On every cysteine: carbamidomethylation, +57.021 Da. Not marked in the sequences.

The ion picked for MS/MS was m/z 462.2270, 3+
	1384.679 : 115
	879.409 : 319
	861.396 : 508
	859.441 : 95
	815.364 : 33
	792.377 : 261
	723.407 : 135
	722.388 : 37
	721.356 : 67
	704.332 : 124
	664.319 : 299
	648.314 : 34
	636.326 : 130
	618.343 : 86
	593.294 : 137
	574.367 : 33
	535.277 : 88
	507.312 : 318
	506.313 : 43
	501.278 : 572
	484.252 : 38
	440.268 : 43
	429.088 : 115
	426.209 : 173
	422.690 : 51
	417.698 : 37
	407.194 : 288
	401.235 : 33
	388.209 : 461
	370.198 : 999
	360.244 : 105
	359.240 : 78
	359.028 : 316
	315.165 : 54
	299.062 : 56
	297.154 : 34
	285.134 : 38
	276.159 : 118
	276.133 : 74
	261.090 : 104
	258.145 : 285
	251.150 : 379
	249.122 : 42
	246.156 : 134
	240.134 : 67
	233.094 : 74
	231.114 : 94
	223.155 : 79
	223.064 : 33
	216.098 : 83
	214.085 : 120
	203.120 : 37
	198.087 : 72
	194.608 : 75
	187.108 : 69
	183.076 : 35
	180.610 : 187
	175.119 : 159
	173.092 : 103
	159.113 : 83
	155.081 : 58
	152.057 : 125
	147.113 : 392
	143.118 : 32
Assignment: HLHFEQSVMEK
Assignment confidence: very strong
PTMs: none
Explained intensity: 61%
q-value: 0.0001
Taxon: Caenorhabditis elegans
Precursor neutral mass: 1383.659 Da
Marked peaks: 147.113 y1, 159.113 internal-SV-CO, 187.108 internal-SV, 194.608 b3++, 198.087 internal-QS-H2O, 203.120 internal-VM-CO, 216.098 internal-QS, 223.155 a2, 231.114 internal-VM, 233.094 internal-ME-CO, 251.150 b2, 258.145 y2-H2O, 261.090 internal-ME, 276.159 y2, 285.134 internal-HF, 297.154 y5++, 315.165 internal-QSV, 370.198 b3-H2O, 388.209 b3, 407.194 y3, 535.277 b4, 593.294 y5, 636.326 a5, 664.319 b5, 704.332 y6-NH3, 721.356 y6, 792.377 b6, 861.396 b7-H2O, 879.409 b7

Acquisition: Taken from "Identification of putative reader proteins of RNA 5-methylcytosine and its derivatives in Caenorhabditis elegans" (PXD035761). Organism of origin: Caenorhabditis elegans. Recorded for this sample: material: whole worm lysate, RNA bait pulldown; time: gravid adult; medium: NGM plates with E. coli HB101. Enzyme used for proteolysis: trypsin. The instrument in this experiment was Q Exactive. The peak lists were processed by MaxQuant, which moves fragments of known charge to their 1+ m/z.